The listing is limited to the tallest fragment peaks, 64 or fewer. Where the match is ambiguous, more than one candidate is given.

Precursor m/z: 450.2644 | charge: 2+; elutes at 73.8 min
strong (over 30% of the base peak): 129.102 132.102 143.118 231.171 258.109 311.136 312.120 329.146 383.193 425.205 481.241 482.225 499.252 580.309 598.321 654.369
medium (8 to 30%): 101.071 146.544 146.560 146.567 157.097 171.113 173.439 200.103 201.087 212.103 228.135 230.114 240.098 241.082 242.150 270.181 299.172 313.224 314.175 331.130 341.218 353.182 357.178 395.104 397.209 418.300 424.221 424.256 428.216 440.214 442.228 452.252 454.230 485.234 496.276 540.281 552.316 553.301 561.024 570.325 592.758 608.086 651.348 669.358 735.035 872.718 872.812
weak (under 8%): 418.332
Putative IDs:
1. QEALGVAVI	0.99
Molecular formula: C40H70N10O13
Precursor mass error: +2.1 ppm
Explained intensity: 65%
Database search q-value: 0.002
Protein: Thymidine kinase, cytosolic (TK1, P04183)
Protein's organism: Homo sapiens
Observed mass: 898.514 Da
Stretches of unproven order: Q1-E2
Fragment matches: 101.071 a1, 129.102 internal GV-CO, 132.102 y1, 143.118 internal LG-CO, 157.097 internal GV, 171.113 internal LG, 201.087 internal EA, 228.135 internal GVA, 230.114 a2, 231.171 y2, 240.098 b2-H2O, 241.082 b2-NH3, 242.150 internal ALG, 258.109 b2, 270.181 internal LGV, 311.136 b3-H2O, 312.120 b3-NH3, 329.146 b3, 341.218 internal ALGV, 424.221 b4-H2O, 425.205 b4-NH3, 442.228 b4, 481.241 b5-H2O, 482.225 b5-NH3, 499.252 b5, 570.325 a6, 580.309 b6-H2O, 598.321 b6, 651.348 b7-H2O, 669.358 b7

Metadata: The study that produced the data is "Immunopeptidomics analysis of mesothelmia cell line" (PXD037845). The biological material was derived from Homo sapiens. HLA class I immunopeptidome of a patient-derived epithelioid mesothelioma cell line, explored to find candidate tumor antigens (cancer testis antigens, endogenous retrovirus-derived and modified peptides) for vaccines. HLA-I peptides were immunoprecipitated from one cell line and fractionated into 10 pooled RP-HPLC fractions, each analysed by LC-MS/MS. Digestion protocol: none (no protease). Recorded on Orbitrap Fusion.